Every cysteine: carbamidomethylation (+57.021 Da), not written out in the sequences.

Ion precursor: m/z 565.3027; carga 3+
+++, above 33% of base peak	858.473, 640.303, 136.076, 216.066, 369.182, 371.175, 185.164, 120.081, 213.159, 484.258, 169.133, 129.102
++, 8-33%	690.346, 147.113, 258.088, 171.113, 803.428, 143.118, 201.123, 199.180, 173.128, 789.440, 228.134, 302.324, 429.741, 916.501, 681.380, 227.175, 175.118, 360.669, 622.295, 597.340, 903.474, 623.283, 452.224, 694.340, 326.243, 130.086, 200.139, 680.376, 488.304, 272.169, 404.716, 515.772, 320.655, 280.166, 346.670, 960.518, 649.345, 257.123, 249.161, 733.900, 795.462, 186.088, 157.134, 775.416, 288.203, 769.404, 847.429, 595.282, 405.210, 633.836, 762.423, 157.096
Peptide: TSHSLNPVPCIIIDK, probability 90%
Modifications: only the fixed ones
Formula: C74H124N20O23S
Calculated monoisotopic mass: 1692.8869 Da
Mass error: -0.4 ppm
Taxon: Giardia duodenalis
Observed mass: 1692.886 Da
Stretches of unproven order: T1-N6, P9-I11, I12-D14
Interpreted peaks: {"147.113": "y(1)", "488.304": "y(4)", "858.473": "y(7)", "429.741": "y(7) 2+", "640.303": "b(6)", "320.655": "b(6) 2+", "369.182": "b(7) 2+", "129.102": "y(1)-H2O", "130.086": "y(1)-NH3", "622.295": "b(6)-H2O", "623.283": "b(6)-NH3", "360.669": "b(7)-NH3 2+", "595.282": "b(11)-NH3 2+", "371.175": "int PCI", "452.224": "int HSLN", "484.258": "int PCII", "597.340": "int PCIII", "680.376": "int PVPCII"}

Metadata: The sample under study is from Giardia duodenalis assemblage B. Conditions of this sample: strain: WBC6; material: trophozoites; genotype: wild type (untransfected); medium: modified TYI-S-33. Digestion protease: trypsin. Which instrument and fragmentation? Q Exactive HF and HCD.